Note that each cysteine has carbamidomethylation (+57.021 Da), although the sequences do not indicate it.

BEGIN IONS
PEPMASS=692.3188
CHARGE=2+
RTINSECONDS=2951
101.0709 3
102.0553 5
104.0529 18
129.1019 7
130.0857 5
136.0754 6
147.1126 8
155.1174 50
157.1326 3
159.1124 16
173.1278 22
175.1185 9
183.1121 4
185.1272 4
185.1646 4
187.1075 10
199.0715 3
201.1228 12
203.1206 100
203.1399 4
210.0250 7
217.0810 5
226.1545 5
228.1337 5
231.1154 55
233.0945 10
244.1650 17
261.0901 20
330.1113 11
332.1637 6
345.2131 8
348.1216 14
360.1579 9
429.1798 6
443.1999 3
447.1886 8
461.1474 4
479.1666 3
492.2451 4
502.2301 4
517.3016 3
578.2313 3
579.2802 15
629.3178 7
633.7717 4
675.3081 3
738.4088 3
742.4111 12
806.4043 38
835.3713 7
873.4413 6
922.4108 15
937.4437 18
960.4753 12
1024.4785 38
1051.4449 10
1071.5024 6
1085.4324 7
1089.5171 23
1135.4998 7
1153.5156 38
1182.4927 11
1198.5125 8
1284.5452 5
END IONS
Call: VMESMINSM[Oxidation]TPK (99%)
Chemical formula: C56H98N14O20S3
Monoisotopic mass: 1382.6244 Da
Precursor mass error: -1.0 ppm
Share of listed intensity explained: 69%
Bonds covered: 10 of 11
Neutral mass: 1382.623 Da
Ions assigned: imm. E = 102.06, imm. M = 104.05, y1-H2O = 129.10, y1-NH3 = 130.09, y1 = 147.11, internal-ES-H2O = 199.07, a2 = 203.12, internal-ES = 217.08, y2-H2O = 226.15, internal-IN = 228.13, b2 = 231.12, internal-ME-CO = 233.09, y2 = 244.17, internal-ME = 261.09, internal-MES-H2O = 330.11, a3 = 332.16, y3 = 345.21, internal-MES = 348.12, b3 = 360.16, b4-H2O = 429.18, b4 = 447.19, y4 = 492.25, b5 = 578.23, y5 = 579.28, y11-H2O++ = 633.77, y6-H2O = 675.31, y7-CH4SO = 742.41, y7 = 806.40, y8-CH4SO = 873.44, y8 = 937.44, y9-CH4SO = 960.48, y9 = 1024.48, y10-CH4SO = 1089.52, y10-H2O = 1135.50, y10 = 1153.52, y11 = 1284.55

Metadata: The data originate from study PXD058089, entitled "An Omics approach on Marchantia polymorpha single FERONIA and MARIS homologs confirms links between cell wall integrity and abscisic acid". Source species: Marchantia polymorpha. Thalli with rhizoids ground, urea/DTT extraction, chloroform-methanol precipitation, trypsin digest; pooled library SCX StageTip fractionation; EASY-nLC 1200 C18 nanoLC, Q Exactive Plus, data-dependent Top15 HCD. Experimental condition: run type: fraction series; material: thallus with rhizoids; pooled conditions: Tak-1, Tak-2, Mpfer-1, Mpmri-1; extract: strong cation exchange fractionation; fraction: SCX fraction 5. Enzyme used for proteolysis: trypsin. The mass spectrometer used was Q Exactive Plus, with HCD as the fragmentation method.